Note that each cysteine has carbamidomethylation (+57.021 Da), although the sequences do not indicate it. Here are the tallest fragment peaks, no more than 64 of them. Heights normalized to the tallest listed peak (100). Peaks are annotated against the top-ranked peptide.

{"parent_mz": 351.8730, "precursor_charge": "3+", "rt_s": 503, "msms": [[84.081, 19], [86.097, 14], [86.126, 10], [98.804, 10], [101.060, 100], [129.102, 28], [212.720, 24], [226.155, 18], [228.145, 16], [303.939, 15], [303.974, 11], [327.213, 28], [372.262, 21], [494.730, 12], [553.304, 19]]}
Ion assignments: y3 +PKK at 372.26; b2 +AR at 228.15; b3 +V at 327.21; b5 +PE at 553.30; y1-H2O at 129.10; Imm-K-NH3 at 84.08
Peptide call: ARVPEEPKK
Confidence: firm, 99%
Modifications: none
Chemical formula: C46H80N14O14
Precursor error: -0.6 ppm
Intensity explained: 38%
Source protein: Titin (Ttn, A2ASS6)
Residues: 10535-10543
Measured neutral mass: 1052.597 Da
Order not shown by the fragments: A1-R2, P4-E5, P7-K9

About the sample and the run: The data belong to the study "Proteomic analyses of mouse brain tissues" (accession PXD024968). The sample material stems from Mus musculus. The sample was digested using trypsin. The mass spectrometer used was Q Exactive HF, with HCD as the fragmentation method.